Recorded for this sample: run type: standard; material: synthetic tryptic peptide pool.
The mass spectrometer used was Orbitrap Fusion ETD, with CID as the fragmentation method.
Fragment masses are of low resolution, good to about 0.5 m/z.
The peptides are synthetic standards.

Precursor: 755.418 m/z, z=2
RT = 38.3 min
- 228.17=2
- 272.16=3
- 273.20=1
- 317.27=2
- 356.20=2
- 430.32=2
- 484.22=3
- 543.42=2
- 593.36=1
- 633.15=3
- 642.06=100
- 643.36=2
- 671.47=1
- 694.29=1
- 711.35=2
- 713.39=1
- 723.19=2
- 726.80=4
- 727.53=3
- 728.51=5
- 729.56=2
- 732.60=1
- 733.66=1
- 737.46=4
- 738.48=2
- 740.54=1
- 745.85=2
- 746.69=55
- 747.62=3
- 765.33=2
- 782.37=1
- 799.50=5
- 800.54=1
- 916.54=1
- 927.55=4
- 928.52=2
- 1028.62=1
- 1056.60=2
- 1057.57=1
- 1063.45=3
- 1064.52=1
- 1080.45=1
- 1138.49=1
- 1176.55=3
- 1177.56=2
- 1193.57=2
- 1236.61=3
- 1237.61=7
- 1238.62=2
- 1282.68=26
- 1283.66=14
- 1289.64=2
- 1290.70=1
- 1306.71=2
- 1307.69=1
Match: QVPEEQAGQLLLGK
Probability correct: 0.99
PTMs: none
Explained intensity: 78%
Backbone bonds with an ion: 9 of 13
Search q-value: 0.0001
Neutral mass: 1508.821 Da
Residues the ladder does not order: Q1-V2, P3-E5, G13-K14
Annotated peaks: 317.27: y3 +LGK | 430.32: y4 +L | 543.42: y5 +L | 671.47: y6 +Q | 728.51: y7 +G | 799.50: y8 +A | 927.55: y9 +Q | 1282.68: y12 +PEE | 642.06: y12^2+ | 1306.71: b12 | 765.33: b7-NH3 | 1063.45: b10-NH3 | 1176.55: b11-NH3 | 1289.64: b12-NH3 | 746.69: prec-H2O^2+ | 729.56: y7 isotope | 800.54: y8 isotope | 928.52: y9 isotope | 1064.52: b10-NH3 isotope | 1177.56: b11-NH3 isotope | 1283.66: y12 isotope | 1290.70: b12-NH3 isotope | 1307.69: b12 isotope